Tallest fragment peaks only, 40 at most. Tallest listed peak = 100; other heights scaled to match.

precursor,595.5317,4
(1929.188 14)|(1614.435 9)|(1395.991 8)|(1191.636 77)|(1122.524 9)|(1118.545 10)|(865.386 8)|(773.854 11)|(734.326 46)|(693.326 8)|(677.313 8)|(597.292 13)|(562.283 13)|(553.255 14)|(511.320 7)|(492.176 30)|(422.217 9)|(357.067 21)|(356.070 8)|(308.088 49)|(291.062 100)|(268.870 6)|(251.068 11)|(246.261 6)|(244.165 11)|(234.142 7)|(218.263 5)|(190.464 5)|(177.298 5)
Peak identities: -
Best candidate: no confident match

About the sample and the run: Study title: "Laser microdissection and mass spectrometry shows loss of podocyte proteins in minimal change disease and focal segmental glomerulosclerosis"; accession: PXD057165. Sample origin: Homo sapiens. Experimental condition: material: kidney glomeruli (laser-microdissected, FFPE biopsy); clinical group: primary focal segmental glomerulosclerosis. The digestion used trypsin. Source instrument: Q Exactive.